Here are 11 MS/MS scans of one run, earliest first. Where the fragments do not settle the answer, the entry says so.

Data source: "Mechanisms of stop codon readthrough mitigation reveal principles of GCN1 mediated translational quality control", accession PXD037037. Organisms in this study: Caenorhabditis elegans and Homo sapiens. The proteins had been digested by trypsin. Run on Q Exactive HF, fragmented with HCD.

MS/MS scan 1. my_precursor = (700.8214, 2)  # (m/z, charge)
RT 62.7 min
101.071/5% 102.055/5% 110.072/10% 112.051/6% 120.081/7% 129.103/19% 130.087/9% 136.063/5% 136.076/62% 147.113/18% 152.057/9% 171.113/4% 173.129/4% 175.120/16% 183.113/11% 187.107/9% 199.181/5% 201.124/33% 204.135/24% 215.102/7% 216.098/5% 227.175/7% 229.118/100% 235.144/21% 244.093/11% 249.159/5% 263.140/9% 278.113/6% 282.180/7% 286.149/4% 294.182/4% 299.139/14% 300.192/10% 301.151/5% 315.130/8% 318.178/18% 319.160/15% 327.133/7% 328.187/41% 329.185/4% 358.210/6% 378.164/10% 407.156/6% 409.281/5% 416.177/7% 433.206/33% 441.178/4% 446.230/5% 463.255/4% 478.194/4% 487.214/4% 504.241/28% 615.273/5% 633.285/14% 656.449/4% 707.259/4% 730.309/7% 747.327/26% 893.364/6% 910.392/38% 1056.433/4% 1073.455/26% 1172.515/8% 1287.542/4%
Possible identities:
1) IDVYYNEANN[+0.9840]GK: fair, 80%
2) IDVYYNEAN[+0.9840]NGK: speculative, 20%
Identified fragments, assuming the first:
101.071/5% [?] 102.055/5% [Imm-E] 110.072/10% [?] 112.051/6% [?] 120.081/7% [?] 129.103/19% [y1-H2O] 130.087/9% [y1-NH3] 136.063/5% [?] 136.076/62% [Imm-Y] 147.113/18% [y1] 152.057/9% [?] 171.113/4% [?] 173.129/4% [?] 175.120/16% [?] 183.113/11% [?] 187.107/9% [y2-NH3] 199.181/5% [?] 201.124/33% [a2] 204.135/24% [y2] 215.102/7% [internal DV] 216.098/5% [internal NE-CO] 227.175/7% [?] 229.118/100% [b2] 235.144/21% [internal VY-CO] 244.093/11% [internal NE] 249.159/5% [?] 263.140/9% [internal VY] 278.113/6% [internal YN] 282.180/7% [?] 286.149/4% [?] 294.182/4% [?] 299.139/14% [internal YY-CO] 300.192/10% [a3] 301.151/5% [y3-H2O] 315.130/8% [internal NEA] 318.178/18% [?] 319.160/15% [y3] 327.133/7% [internal YY] 328.187/41% [b3] 329.185/4% [?] 358.210/6% [?] 378.164/10% [internal DVY] 407.156/6% [internal YNE] 409.281/5% [?] 416.177/7% [y4-NH3] 433.206/33% [y4] 441.178/4% [internal YYN] 446.230/5% [?] 463.255/4% [?] 478.194/4% [internal YNEA] 487.214/4% [y5-NH3] 504.241/28% [y5] 615.273/5% [y6-H2O] 633.285/14% [y6] 656.449/4% [?] 707.259/4% [?] 730.309/7% [?] 747.327/26% [y7] 893.364/6% [y8-NH3] 910.392/38% [y8] 1056.433/4% [y9-NH3] 1073.455/26% [y9] 1172.515/8% [y10] 1287.542/4% [y11]

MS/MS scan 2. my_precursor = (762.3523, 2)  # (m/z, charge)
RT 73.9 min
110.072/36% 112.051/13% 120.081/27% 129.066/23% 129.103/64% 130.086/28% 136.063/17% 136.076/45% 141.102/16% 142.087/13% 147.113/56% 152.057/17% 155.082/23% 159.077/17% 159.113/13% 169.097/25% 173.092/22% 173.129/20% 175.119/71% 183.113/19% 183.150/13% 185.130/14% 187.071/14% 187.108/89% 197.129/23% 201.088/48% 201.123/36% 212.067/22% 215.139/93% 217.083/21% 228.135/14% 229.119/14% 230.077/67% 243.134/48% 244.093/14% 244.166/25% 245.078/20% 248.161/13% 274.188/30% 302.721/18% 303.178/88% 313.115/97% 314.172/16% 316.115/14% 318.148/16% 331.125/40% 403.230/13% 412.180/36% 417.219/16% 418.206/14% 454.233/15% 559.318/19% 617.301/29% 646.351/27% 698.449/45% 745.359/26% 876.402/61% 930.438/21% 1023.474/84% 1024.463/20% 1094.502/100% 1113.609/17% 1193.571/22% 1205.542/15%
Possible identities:
1) N[+0.9840]NTVAFMQAQDQR: tentative, 50%
2) NN[+0.9840]TVAFMQAQDQR: tentative, 50%
Identified fragments, assuming the first:
110.072/36% [?] 112.051/13% [?] 120.081/27% [Imm-F] 129.066/23% [?] 129.103/64% [?] 130.086/28% [?] 136.063/17% [?] 136.076/45% [?] 141.102/16% [?] 142.087/13% [?] 147.113/56% [?] 152.057/17% [?] 155.082/23% [?] 159.077/17% [?] 159.113/13% [?] 169.097/25% [?] 173.092/22% [?] 173.129/20% [?] 175.119/71% [y1] 183.113/19% [?] 183.150/13% [?] 185.130/14% [?] 187.071/14% [?] 187.108/89% [?] 197.129/23% [?] 201.088/48% [?] 201.123/36% [?] 212.067/22% [b2-H2O] 215.139/93% [?] 217.083/21% [?] 228.135/14% [?] 229.119/14% [?] 230.077/67% [b2] 243.134/48% [?] 244.093/14% [?] 244.166/25% [?] 245.078/20% [?] 248.161/13% [?] 274.188/30% [?] 302.721/18% [?] 303.178/88% [y2] 313.115/97% [b3-H2O] 314.172/16% [?] 316.115/14% [?] 318.148/16% [?] 331.125/40% [b3] 403.230/13% [?] 412.180/36% [b4-H2O] 417.219/16% [?] 418.206/14% [y3] 454.233/15% [?] 559.318/19% [?] 617.301/29% [y5] 646.351/27% [?] 698.449/45% [?] 745.359/26% [y6] 876.402/61% [y7] 930.438/21% [?] 1023.474/84% [y8] 1024.463/20% [?] 1094.502/100% [y9] 1113.609/17% [?] 1193.571/22% [y10] 1205.542/15% [?]

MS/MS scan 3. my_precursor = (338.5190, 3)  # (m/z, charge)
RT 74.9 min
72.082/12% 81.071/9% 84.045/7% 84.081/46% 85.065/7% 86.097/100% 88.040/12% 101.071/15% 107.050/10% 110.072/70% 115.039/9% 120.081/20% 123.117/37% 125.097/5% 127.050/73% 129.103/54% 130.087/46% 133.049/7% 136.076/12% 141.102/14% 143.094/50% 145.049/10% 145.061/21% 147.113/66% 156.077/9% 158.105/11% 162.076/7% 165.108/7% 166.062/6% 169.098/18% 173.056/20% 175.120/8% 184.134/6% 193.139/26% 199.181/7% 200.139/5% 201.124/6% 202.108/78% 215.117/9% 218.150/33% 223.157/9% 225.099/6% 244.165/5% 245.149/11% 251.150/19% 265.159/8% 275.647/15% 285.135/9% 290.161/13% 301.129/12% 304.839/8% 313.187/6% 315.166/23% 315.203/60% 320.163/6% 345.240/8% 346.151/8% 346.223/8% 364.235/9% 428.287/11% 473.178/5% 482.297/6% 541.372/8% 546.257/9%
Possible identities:
1) GDFH[+15.9949]LLPAK: fair, 75%
Identified fragments:
72.082/12% [?] 81.071/9% [?] 84.045/7% [?] 84.081/46% [Imm-K-NH3] 85.065/7% [?] 86.097/100% [Imm-L/I] 88.040/12% [Imm-D] 101.071/15% [?] 107.050/10% [?] 110.072/70% [Imm-H] 115.039/9% [?] 120.081/20% [Imm-F] 123.117/37% [?] 125.097/5% [?] 127.050/73% [?] 129.103/54% [y1-H2O] 130.087/46% [y1-NH3] 133.049/7% [?] 136.076/12% [?] 141.102/14% [?] 143.094/50% [?] 145.049/10% [?] 145.061/21% [a2] 147.113/66% [y1] 156.077/9% [?] 158.105/11% [y3++] 162.076/7% [?] 165.108/7% [?] 166.062/6% [?] 169.098/18% [?] 173.056/20% [b2] 175.120/8% [?] 184.134/6% [?] 193.139/26% [?] 199.181/7% [?] 200.139/5% [y2-H2O] 201.124/6% [y2-NH3] 202.108/78% [?] 215.117/9% [?] 218.150/33% [y2] 223.157/9% [?] 225.099/6% [?] 244.165/5% [?] 245.149/11% [?] 251.150/19% [?] 265.159/8% [?] 275.647/15% [?] 285.135/9% [?] 290.161/13% [?] 301.129/12% [?] 304.839/8% [?] 313.187/6% [?] 315.166/23% [?] 315.203/60% [y3] 320.163/6% [?] 345.240/8% [?] 346.151/8% [?] 346.223/8% [?] 364.235/9% [?] 428.287/11% [y4] 473.178/5% [b4] 482.297/6% [?] 541.372/8% [y5] 546.257/9% [?]

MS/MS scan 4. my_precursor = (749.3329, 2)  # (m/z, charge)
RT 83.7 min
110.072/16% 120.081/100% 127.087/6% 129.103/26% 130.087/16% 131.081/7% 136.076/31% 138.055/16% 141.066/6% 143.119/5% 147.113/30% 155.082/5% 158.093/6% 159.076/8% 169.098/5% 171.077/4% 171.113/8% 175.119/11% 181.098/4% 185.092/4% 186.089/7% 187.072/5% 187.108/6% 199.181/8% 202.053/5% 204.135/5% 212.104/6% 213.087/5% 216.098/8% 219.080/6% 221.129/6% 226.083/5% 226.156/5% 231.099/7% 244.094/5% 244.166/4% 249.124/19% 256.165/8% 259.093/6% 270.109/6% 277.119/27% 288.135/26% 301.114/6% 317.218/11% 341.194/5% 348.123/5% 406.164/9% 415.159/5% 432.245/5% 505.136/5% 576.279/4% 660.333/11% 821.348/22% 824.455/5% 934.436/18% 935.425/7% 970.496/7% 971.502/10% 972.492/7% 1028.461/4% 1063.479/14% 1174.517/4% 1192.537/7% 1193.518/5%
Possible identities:
1) GTFEELC[+57.0215]NN[+0.9840]DAVK: tentative, 60%
2) GTFEELC[+57.0215]N[+0.9840]NDAVK: speculative, 35%
Identified fragments, assuming the first:
110.072/16% [?] 120.081/100% [Imm-F] 127.087/6% [?] 129.103/26% [y1-H2O] 130.087/16% [y1-NH3] 131.081/7% [a2] 136.076/31% [?] 138.055/16% [?] 141.066/6% [b2-H2O] 143.119/5% [internal AV-CO] 147.113/30% [y1] 155.082/5% [?] 158.093/6% [?] 159.076/8% [b2] 169.098/5% [?] 171.077/4% [?] 171.113/8% [internal AV] 175.119/11% [?] 181.098/4% [?] 185.092/4% [?] 186.089/7% [?] 187.072/5% [internal DA] 187.108/6% [?] 199.181/8% [?] 202.053/5% [?] 204.135/5% [?] 212.104/6% [?] 213.087/5% [?] 216.098/8% [?] 219.080/6% [?] 221.129/6% [internal TF-CO] 226.083/5% [?] 226.156/5% [?] 231.099/7% [internal EE-CO] 244.094/5% [?] 244.166/4% [?] 249.124/19% [internal TF] 256.165/8% [?] 259.093/6% [internal EE] 270.109/6% [?] 277.119/27% [internal FE] 288.135/26% [b3-H2O] 301.114/6% [?] 317.218/11% [y3] 341.194/5% [?] 348.123/5% [?] 406.164/9% [internal FEE] 415.159/5% [?] 432.245/5% [y4] 505.136/5% [internal C[+57.0215]NN[+0.9840]D] 576.279/4% [?] 660.333/11% [?] 821.348/22% [y7] 824.455/5% [?] 934.436/18% [y8] 935.425/7% [?] 970.496/7% [?] 971.502/10% [?] 972.492/7% [?] 1028.461/4% [?] 1063.479/14% [y9] 1174.517/4% [y10-H2O] 1192.537/7% [y10] 1193.518/5% [?]

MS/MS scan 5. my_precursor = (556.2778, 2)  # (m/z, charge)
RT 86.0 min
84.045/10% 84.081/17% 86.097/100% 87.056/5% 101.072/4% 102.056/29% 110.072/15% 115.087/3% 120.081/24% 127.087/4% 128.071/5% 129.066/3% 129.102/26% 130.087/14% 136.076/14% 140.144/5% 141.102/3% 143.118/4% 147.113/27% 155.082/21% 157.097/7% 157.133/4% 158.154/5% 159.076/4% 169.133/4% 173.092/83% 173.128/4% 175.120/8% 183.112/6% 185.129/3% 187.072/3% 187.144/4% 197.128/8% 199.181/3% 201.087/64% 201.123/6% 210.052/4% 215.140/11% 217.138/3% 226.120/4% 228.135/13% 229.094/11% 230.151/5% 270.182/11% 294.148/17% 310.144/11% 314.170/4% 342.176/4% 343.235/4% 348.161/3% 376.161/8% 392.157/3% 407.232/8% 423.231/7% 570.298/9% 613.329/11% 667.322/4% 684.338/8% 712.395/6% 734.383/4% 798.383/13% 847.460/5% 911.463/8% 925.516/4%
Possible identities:
1) AELNNFLM[+31.9898]K: good, 90%
Calculated mass: 1110.5379 Da; Error: +2.8 ppm; Bond coverage: 7 of 8; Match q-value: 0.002; Order not fixed by the main ion series: A1-E2
Identified fragments:
84.045/10% [Imm-E-H2O] 84.081/17% [Imm-K-NH3] 86.097/100% [Imm-L/I] 87.056/5% [Imm-N] 101.072/4% [?] 102.056/29% [Imm-E] 110.072/15% [?] 115.087/3% [?] 120.081/24% [Imm-F] 127.087/4% [?] 128.071/5% [?] 129.066/3% [?] 129.102/26% [y1-H2O] 130.087/14% [y1-NH3] 136.076/14% [?] 140.144/5% [?] 141.102/3% [?] 143.118/4% [?] 147.113/27% [y1] 155.082/21% [?] 157.097/7% [?] 157.133/4% [?] 158.154/5% [?] 159.076/4% [?] 169.133/4% [?] 173.092/83% [a2] 173.128/4% [?] 175.120/8% [?] 183.112/6% [?] 185.129/3% [?] 187.072/3% [?] 187.144/4% [?] 197.128/8% [?] 199.181/3% [?] 201.087/64% [b2] 201.123/6% [?] 210.052/4% [?] 215.140/11% [?] 217.138/3% [?] 226.120/4% [?] 228.135/13% [internal LN] 229.094/11% [internal NN] 230.151/5% [?] 270.182/11% [?] 294.148/17% [?] 310.144/11% [y2] 314.170/4% [b3] 342.176/4% [internal LNN] 343.235/4% [?] 348.161/3% [?] 376.161/8% [internal NNF] 392.157/3% [?] 407.232/8% [?] 423.231/7% [y3] 570.298/9% [y4] 613.329/11% [?] 667.322/4% [y5-NH3] 684.338/8% [y5] 712.395/6% [?] 734.383/4% [?] 798.383/13% [y6] 847.460/5% [?] 911.463/8% [y7] 925.516/4% [?]

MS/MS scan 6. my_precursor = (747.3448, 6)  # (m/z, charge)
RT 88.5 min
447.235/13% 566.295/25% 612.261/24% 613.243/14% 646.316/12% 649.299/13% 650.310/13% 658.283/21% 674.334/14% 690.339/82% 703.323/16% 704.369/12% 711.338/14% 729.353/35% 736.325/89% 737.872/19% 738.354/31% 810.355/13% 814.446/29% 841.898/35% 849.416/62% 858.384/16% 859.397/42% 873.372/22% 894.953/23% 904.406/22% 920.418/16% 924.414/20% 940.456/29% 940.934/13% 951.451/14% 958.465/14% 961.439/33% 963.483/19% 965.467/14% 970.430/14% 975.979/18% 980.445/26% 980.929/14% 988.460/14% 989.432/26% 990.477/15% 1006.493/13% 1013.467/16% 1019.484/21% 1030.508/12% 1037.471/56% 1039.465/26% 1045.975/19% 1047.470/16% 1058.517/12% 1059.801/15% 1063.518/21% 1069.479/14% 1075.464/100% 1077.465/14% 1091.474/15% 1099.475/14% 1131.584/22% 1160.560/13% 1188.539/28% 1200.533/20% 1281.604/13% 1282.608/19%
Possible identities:
1) TTTVRDDDGNIISQSQTISHGNPHETDTEQYGMISSDHYK isolated at M+1: good, 85%
Calculated mass: 4477.0000 Da; Bond coverage: 14 of 39; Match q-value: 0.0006; Order not fixed by the main ion series: T1-D6, S13-N22, P23-Q30, S36-D37, H38-K40
Identified fragments:
447.235/13% [y3] 566.295/25% [?] 612.261/24% [?] 613.243/14% [?] 646.316/12% [?] 649.299/13% [y5] 650.310/13% [?] 658.283/21% [?] 674.334/14% [b6] 690.339/82% [?] 703.323/16% [?] 704.369/12% [?] 711.338/14% [?] 729.353/35% [?] 736.325/89% [y6] 737.872/19% [?] 738.354/31% [?] 810.355/13% [?] 814.446/29% [?] 841.898/35% [?] 849.416/62% [y7] 858.384/16% [?] 859.397/42% [?] 873.372/22% [?] 894.953/23% [?] 904.406/22% [b8] 920.418/16% [?] 924.414/20% [?] 940.456/29% [?] 940.934/13% [?] 951.451/14% [?] 958.465/14% [?] 961.439/33% [b9] 963.483/19% [?] 965.467/14% [?] 970.430/14% [?] 975.979/18% [?] 980.445/26% [y8] 980.929/14% [?] 988.460/14% [?] 989.432/26% [?] 990.477/15% [?] 1006.493/13% [?] 1013.467/16% [?] 1019.484/21% [?] 1030.508/12% [?] 1037.471/56% [y9] 1039.465/26% [?] 1045.975/19% [?] 1047.470/16% [a10] 1058.517/12% [?] 1059.801/15% [y28+++] 1063.518/21% [?] 1069.479/14% [y18++] 1075.464/100% [b10] 1077.465/14% [?] 1091.474/15% [?] 1099.475/14% [?] 1131.584/22% [?] 1160.560/13% [a11] 1188.539/28% [b11] 1200.533/20% [y10] 1281.604/13% [?] 1282.608/19% [?]

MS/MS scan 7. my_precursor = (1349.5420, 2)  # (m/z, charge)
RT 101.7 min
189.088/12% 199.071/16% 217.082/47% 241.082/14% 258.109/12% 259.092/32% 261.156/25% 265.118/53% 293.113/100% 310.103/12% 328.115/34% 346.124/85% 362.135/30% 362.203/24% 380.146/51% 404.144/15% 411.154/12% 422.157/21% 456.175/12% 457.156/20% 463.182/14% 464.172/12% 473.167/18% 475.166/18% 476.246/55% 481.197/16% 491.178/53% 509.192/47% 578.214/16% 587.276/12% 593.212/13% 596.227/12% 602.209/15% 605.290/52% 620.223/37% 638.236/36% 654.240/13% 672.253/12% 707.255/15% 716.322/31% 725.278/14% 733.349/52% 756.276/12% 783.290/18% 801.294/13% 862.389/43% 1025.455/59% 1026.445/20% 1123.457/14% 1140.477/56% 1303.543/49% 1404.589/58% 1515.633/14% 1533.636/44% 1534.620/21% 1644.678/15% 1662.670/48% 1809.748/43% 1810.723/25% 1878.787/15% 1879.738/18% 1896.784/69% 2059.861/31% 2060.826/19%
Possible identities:
1) YESEEYSFEETYDYEQENTNK isolated at M+1: firm, 99%
Calculated mass: 2696.0562 Da; Bond coverage: 18 of 20; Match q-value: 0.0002; Order not fixed by the main ion series: Y1-E2, N20-K21
Identified fragments:
189.088/12% [internal ES-CO] 199.071/16% [internal ES-H2O] 217.082/47% [internal ES] 241.082/14% [internal EE-H2O] 258.109/12% [internal EQ] 259.092/32% [internal EE] 261.156/25% [y2] 265.118/53% [a2] 293.113/100% [b2] 310.103/12% [?] 328.115/34% [internal ESE-H2O] 346.124/85% [internal ESE] 362.135/30% [b3-H2O] 362.203/24% [y3] 380.146/51% [b3] 404.144/15% [internal EEY-H2O] 411.154/12% [?] 422.157/21% [internal EEY] 456.175/12% [?] 457.156/20% [?] 463.182/14% [?] 464.172/12% [?] 473.167/18% [?] 475.166/18% [internal ESEE] 476.246/55% [y4] 481.197/16% [?] 491.178/53% [b4-H2O] 509.192/47% [b4] 578.214/16% [?] 587.276/12% [y5-H2O] 593.212/13% [?] 596.227/12% [?] 602.209/15% [?] 605.290/52% [y5] 620.223/37% [b5-H2O] 638.236/36% [b5] 654.240/13% [?] 672.253/12% [?] 707.255/15% [?] 716.322/31% [y6-NH3] 725.278/14% [?] 733.349/52% [y6] 756.276/12% [?] 783.290/18% [b6-H2O] 801.294/13% [b6] 862.389/43% [y7] 1025.455/59% [y8] 1026.445/20% [?] 1123.457/14% [y9-NH3] 1140.477/56% [y9] 1303.543/49% [y10] 1404.589/58% [y11] 1515.633/14% [y12-H2O] 1533.636/44% [y12] 1534.620/21% [?] 1644.678/15% [y13-H2O] 1662.670/48% [y13] 1809.748/43% [y14] 1810.723/25% [?] 1878.787/15% [?] 1879.738/18% [y15-NH3] 1896.784/69% [y15] 2059.861/31% [y16] 2060.826/19% [?]

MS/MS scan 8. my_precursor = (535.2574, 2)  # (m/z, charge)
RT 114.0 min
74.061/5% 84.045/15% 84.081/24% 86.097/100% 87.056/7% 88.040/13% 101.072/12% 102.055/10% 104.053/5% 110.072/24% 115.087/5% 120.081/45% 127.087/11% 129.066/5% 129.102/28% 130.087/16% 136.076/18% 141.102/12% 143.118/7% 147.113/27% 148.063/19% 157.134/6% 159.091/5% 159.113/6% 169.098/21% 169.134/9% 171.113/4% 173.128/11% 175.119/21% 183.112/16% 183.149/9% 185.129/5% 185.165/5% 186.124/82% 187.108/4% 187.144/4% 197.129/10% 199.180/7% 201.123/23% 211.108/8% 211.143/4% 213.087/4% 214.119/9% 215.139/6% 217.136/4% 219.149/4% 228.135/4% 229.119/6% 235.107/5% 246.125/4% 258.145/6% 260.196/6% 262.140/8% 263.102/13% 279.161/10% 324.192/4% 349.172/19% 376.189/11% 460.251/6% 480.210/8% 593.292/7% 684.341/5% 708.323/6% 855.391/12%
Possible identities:
1) NVFDLMSDK isolated at M+1: firm, 99%
Calculated mass: 1067.4957 Da; Bond coverage: 7 of 8; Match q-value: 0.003; Order not fixed by the main ion series: N1-V2
Identified fragments:
74.061/5% [?] 84.045/15% [?] 84.081/24% [Imm-K-NH3] 86.097/100% [Imm-L/I] 87.056/7% [a1] 88.040/13% [Imm-D] 101.072/12% [?] 102.055/10% [?] 104.053/5% [Imm-M] 110.072/24% [?] 115.087/5% [?] 120.081/45% [Imm-F] 127.087/11% [?] 129.066/5% [?] 129.102/28% [y1-H2O] 130.087/16% [y1-NH3] 136.076/18% [?] 141.102/12% [?] 143.118/7% [?] 147.113/27% [y1] 148.063/19% [?] 157.134/6% [?] 159.091/5% [?] 159.113/6% [?] 169.098/21% [?] 169.134/9% [?] 171.113/4% [?] 173.128/11% [?] 175.119/21% [?] 183.112/16% [?] 183.149/9% [?] 185.129/5% [?] 185.165/5% [?] 186.124/82% [a2] 187.108/4% [?] 187.144/4% [?] 197.129/10% [?] 199.180/7% [?] 201.123/23% [internal DL-CO] 211.108/8% [?] 211.143/4% [?] 213.087/4% [?] 214.119/9% [b2] 215.139/6% [?] 217.136/4% [?] 219.149/4% [?] 228.135/4% [?] 229.119/6% [internal DL] 235.107/5% [internal FD-CO] 246.125/4% [?] 258.145/6% [?] 260.196/6% [?] 262.140/8% [y2] 263.102/13% [internal FD] 279.161/10% [?] 324.192/4% [?] 349.172/19% [y3] 376.189/11% [internal FDL] 460.251/6% [?] 480.210/8% [y4] 593.292/7% [y5] 684.341/5% [?] 708.323/6% [y6] 855.391/12% [y7]

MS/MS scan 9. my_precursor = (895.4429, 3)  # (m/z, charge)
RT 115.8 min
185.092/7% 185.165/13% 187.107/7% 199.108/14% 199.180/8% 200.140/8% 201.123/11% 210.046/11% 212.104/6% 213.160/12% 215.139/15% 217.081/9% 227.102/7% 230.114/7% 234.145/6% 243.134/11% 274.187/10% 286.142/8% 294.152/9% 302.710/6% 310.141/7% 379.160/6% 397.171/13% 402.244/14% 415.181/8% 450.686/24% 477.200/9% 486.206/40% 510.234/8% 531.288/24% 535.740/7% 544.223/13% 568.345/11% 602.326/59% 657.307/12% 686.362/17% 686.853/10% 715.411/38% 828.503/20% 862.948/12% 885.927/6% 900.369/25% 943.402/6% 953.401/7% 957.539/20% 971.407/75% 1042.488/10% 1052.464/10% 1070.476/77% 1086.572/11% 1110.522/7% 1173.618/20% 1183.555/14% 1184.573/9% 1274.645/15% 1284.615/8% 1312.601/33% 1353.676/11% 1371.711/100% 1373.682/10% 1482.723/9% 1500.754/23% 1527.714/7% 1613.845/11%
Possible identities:
1) VGHSESSTDAVIEPTSEELLAEQVR isolated at M+1: firm, 99%
Calculated mass: 2682.2984 Da; Bond coverage: 17 of 24; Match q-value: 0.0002; Order not fixed by the main ion series: V1-H3, S4-E5, S6-D9, V24-R25
Identified fragments:
185.092/7% [?] 185.165/13% [internal VI-CO] 187.107/7% [?] 199.108/14% [internal PT] 199.180/8% [?] 200.140/8% [?] 201.123/11% [?] 210.046/11% [?] 212.104/6% [?] 213.160/12% [internal VI] 215.139/15% [internal IE-CO] 217.081/9% [internal SE] 227.102/7% [internal EP] 230.114/7% [?] 234.145/6% [?] 243.134/11% [internal IE] 274.187/10% [y2] 286.142/8% [internal DAV] 294.152/9% [b3] 302.710/6% [?] 310.141/7% [?] 379.160/6% [?] 397.171/13% [?] 402.244/14% [y3] 415.181/8% [internal EPTS] 450.686/24% [b9++] 477.200/9% [b10-H2O++] 486.206/40% [b10++] 510.234/8% [b5] 531.288/24% [y4] 535.740/7% [b11++] 544.223/13% [internal PTSEE] 568.345/11% [?] 602.326/59% [y5] 657.307/12% [internal PTSEEL] 686.362/17% [y12++] 686.853/10% [?] 715.411/38% [y6] 828.503/20% [y7] 862.948/12% [?] 885.927/6% [?] 900.369/25% [b9] 943.402/6% [?] 953.401/7% [b10-H2O] 957.539/20% [y8] 971.407/75% [b10] 1042.488/10% [?] 1052.464/10% [b11-H2O] 1070.476/77% [b11] 1086.572/11% [y9] 1110.522/7% [?] 1173.618/20% [y10] 1183.555/14% [b12] 1184.573/9% [?] 1274.645/15% [y11] 1284.615/8% [?] 1312.601/33% [b13] 1353.676/11% [?] 1371.711/100% [y12] 1373.682/10% [?] 1482.723/9% [y13-H2O] 1500.754/23% [y13] 1527.714/7% [?] 1613.845/11% [y14]

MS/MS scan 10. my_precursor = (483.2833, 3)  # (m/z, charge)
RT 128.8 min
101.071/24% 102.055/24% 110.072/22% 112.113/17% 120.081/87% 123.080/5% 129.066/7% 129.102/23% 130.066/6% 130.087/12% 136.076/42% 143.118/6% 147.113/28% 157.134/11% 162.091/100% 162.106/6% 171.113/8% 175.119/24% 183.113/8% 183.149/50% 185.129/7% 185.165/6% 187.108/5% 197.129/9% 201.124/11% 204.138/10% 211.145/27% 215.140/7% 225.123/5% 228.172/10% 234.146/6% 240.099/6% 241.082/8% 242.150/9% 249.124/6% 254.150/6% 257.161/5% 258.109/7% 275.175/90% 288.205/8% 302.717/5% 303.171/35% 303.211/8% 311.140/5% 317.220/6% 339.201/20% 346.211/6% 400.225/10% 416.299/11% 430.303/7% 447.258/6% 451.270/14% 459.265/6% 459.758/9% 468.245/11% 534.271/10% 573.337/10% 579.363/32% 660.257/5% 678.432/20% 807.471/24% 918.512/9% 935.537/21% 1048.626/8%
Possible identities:
1) [+26.0157]-LYPLQEVYIRK: good, 85%
Calculated mass: 1446.8235 Da; Error: +3.2 ppm; Bond coverage: 9 of 10; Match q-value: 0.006; Order not fixed by the main ion series: L1-Y2
Identified fragments:
101.071/24% [Imm-Q] 102.055/24% [Imm-E] 110.072/22% [?] 112.113/17% [a1] 120.081/87% [?] 123.080/5% [?] 129.066/7% [?] 129.102/23% [y1-H2O] 130.066/6% [?] 130.087/12% [y1-NH3] 136.076/42% [Imm-Y] 143.118/6% [?] 147.113/28% [y1] 157.134/11% [?] 162.091/100% [?] 162.106/6% [?] 171.113/8% [?] 175.119/24% [?] 183.113/8% [?] 183.149/50% [?] 185.129/7% [?] 185.165/6% [?] 187.108/5% [?] 197.129/9% [?] 201.124/11% [?] 204.138/10% [?] 211.145/27% [?] 215.140/7% [?] 225.123/5% [?] 228.172/10% [?] 234.146/6% [?] 240.099/6% [?] 241.082/8% [?] 242.150/9% [?] 249.124/6% [?] 254.150/6% [?] 257.161/5% [?] 258.109/7% [?] 275.175/90% [a2] 288.205/8% [?] 302.717/5% [?] 303.171/35% [b2] 303.211/8% [y2] 311.140/5% [?] 317.220/6% [?] 339.201/20% [internal PLQ] 346.211/6% [?] 400.225/10% [b3] 416.299/11% [y3] 430.303/7% [?] 447.258/6% [?] 451.270/14% [?] 459.265/6% [y7-H2O++] 459.758/9% [y7-NH3++] 468.245/11% [internal PLQE] 534.271/10% [?] 573.337/10% [y9++] 579.363/32% [y4] 660.257/5% [?] 678.432/20% [y5] 807.471/24% [y6] 918.512/9% [y7-NH3] 935.537/21% [y7] 1048.626/8% [y8]

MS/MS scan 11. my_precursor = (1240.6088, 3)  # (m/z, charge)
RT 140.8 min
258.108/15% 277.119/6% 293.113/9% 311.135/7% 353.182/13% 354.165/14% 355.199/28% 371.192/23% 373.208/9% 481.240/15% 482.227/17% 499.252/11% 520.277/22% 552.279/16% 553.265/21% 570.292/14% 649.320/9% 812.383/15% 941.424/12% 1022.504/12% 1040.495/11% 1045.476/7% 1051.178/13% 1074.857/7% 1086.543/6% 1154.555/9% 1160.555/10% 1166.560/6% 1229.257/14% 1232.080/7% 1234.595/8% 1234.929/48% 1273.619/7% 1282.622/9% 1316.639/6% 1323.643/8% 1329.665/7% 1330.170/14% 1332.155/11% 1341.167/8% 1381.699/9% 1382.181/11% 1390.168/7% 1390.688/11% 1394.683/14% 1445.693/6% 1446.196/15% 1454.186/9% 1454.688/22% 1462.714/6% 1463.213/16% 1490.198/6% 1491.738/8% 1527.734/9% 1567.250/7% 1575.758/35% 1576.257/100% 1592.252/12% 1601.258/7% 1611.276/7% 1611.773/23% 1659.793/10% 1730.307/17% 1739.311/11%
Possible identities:
1) QIEQAPEHETLLEASRLDQYQTVVEYEFEPK: good, 90%
Calculated mass: 3718.8003 Da; Error: +1.2 ppm; Bond coverage: 13 of 30; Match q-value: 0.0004; Order not fixed by the main ion series: Q1-E3, P6-E7, H8-E9, T10-S15, R16-D18, Q19-V23, E29-K31
Identified fragments:
258.108/15% [internal EQ] 277.119/6% [internal EF] 293.113/9% [internal EY] 311.135/7% [?] 353.182/13% [b3-H2O] 354.165/14% [b3-NH3] 355.199/28% [y3-H2O] 371.192/23% [b3] 373.208/9% [y3] 481.240/15% [b4-H2O] 482.227/17% [b4-NH3] 499.252/11% [b4] 520.277/22% [y4] 552.279/16% [b5-H2O] 553.265/21% [b5-NH3] 570.292/14% [b5] 649.320/9% [y5] 812.383/15% [y6] 941.424/12% [y7] 1022.504/12% [y16++] 1040.495/11% [y8] 1045.476/7% [?] 1051.178/13% [?] 1074.857/7% [?] 1086.543/6% [?] 1154.555/9% [?] 1160.555/10% [?] 1166.560/6% [?] 1229.257/14% [?] 1232.080/7% [?] 1234.595/8% [precursor-H2O+++] 1234.929/48% [precursor-NH3+++] 1273.619/7% [?] 1282.622/9% [b22-NH3++] 1316.639/6% [?] 1323.643/8% [?] 1329.665/7% [y22++] 1330.170/14% [y22++ isotope] 1332.155/11% [b23-NH3++] 1341.167/8% [?] 1381.699/9% [?] 1382.181/11% [?] 1390.168/7% [?] 1390.688/11% [?] 1394.683/14% [?] 1445.693/6% [?] 1446.196/15% [b25-NH3++] 1454.186/9% [?] 1454.688/22% [?] 1462.714/6% [y24++] 1463.213/16% [y24++ isotope] 1490.198/6% [?] 1491.738/8% [?] 1527.734/9% [b26-NH3++] 1567.250/7% [y26-NH3++] 1575.758/35% [y26++] 1576.257/100% [y26++ isotope] 1592.252/12% [b27-NH3++] 1601.258/7% [?] 1611.276/7% [y27++] 1611.773/23% [y27++ isotope] 1659.793/10% [y13] 1730.307/17% [b29-NH3++] 1739.311/11% [?]